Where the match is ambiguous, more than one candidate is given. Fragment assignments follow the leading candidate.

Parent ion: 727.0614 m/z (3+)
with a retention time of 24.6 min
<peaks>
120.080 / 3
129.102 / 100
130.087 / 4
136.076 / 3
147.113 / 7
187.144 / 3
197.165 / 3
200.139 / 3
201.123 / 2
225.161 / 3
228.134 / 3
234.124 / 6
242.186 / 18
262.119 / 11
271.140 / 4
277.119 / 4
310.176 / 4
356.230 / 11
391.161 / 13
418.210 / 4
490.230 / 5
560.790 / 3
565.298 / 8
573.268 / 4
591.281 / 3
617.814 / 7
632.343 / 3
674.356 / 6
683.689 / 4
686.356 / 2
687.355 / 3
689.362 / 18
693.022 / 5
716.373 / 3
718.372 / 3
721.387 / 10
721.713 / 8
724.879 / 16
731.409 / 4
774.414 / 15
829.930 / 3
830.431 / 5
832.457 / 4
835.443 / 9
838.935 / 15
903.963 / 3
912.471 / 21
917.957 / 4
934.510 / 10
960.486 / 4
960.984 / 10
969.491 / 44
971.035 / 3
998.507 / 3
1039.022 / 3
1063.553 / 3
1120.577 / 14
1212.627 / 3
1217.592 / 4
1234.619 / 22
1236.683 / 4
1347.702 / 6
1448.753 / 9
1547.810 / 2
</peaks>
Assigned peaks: 120.080 [Imm-F]; 129.102 [y1-H2O]; 130.087 [y1-NH3]; 136.076 [Imm-Y]; 147.113 [y1]; 200.139 [internal-IN-CO]; 201.123 [internal-VT]; 225.161 [b2-NH3]; 228.134 [internal-IN]; 234.124 [internal-NF-CO]; 242.186 [b2]; 262.119 [internal-NF]; 277.119 [internal-FE]; 310.176 [y2]; 356.230 [b3]; 391.161 [internal-NFE]; 490.230 [internal-NFEV]; 560.790 [y10 2+]; 565.298 [y5]; 617.814 [y11 2+]; 632.343 [b5]; 674.356 [y12 2+]; 689.362 [y18 3+]; 724.879 [y13 2+]; 731.409 [b6]; 774.414 [y14 2+]; 829.930 [y15-H2O 2+]; 830.431 [y15-H2O 2+ isotope]; 832.457 [b7]; 835.443 [y7]; 838.935 [y15 2+]; 903.963 [y16-NH3 2+]; 912.471 [y16 2+]; 934.510 [y8]; 960.486 [y17-H2O 2+]; 960.984 [y17-NH3 2+]; 969.491 [y17 2+]; 1063.553 [y9]; 1120.577 [y10]; 1217.592 [y11-NH3]; 1234.619 [y11]; 1347.702 [y12]; 1448.753 [y13]; 1547.810 [y14]
First choice: LKNFEVTINGEVNRPGTYK
Posterior probability: 0.90
Chemical formula: C97H155N27O30
Mass error: +8.7 ppm
Explained intensity: 86%
From protein: Polysaccharide export protein (Celly_2643, F0R9W5)
Residues: 137-155
Species: Cellulophaga lytica

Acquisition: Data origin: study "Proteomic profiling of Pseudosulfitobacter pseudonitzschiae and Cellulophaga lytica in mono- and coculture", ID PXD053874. The study covers Cellulophaga lytica and Pseudosulfitobacter pseudonitzschiae. The sample: material: cells from agar colonies; medium: RMAR agar (1.2% agar). Digestion: trypsin. Instrument = Orbitrap Exploris 480; fragmentation = HCD.